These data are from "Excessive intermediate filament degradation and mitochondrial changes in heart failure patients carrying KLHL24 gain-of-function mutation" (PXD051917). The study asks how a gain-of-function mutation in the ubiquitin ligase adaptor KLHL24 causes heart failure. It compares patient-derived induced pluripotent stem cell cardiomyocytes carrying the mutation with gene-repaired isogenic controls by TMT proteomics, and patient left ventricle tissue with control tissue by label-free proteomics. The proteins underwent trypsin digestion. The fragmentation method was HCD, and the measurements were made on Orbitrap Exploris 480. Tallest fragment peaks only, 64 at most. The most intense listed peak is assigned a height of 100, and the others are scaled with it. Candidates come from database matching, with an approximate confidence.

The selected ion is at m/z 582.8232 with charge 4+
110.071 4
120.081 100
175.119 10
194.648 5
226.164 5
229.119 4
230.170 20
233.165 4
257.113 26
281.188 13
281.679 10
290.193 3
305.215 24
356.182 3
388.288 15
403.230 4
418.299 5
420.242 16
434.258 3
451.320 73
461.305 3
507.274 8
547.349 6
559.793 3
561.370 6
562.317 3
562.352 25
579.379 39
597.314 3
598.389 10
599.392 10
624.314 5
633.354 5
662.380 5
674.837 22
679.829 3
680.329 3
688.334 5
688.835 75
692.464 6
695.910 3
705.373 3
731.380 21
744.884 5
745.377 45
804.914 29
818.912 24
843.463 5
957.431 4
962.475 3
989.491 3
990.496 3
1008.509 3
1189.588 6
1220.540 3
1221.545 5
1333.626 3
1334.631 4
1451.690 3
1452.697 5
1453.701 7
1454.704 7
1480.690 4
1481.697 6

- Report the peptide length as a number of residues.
  Number of residues: 14.

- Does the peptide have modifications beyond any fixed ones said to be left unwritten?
  Yes, namely a TMTpro tag on the N-terminus and a TMTpro tag on K14.

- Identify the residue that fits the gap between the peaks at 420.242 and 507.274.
  The gap comes to 87.032. The residue that fits is serine (S), residue mass 87.032.

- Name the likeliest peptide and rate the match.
  [+304.2071]-DSPTQEREELFIQK[+304.2071]
Est. probability: 0.99

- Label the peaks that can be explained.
  120.081 -> immonium F, 226.164 -> y1++, 281.679 -> y2-NH3++, 290.193 -> y2++, 305.215 -> tag ion, 420.242 -> b1, 451.320 -> y1, 507.274 -> b2, 559.793 -> b7++, 561.370 -> y2-H2O, 562.352 -> y2-NH3, 579.379 -> y2, 624.314 -> b8++, 679.829 -> b9-H2O++, 680.329 -> b9-H2O++ isotope, 688.835 -> b9++, 692.464 -> y3, 705.373 -> b4, 745.377 -> b10++, 818.912 -> b11++, 962.475 -> b6

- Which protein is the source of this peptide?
  Serine/threonine-protein phosphatase 2A 56 kDa regulatory subunit delta isoform (PPP2R5D, Q14738), residues 108 to 121.

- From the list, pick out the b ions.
  b1, b2, b4, b6, b7, b8, b9, b10 and b11.

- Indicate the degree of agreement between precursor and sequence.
  The error is +0.8 ppm relative to the theoretical m/z of 582.8227.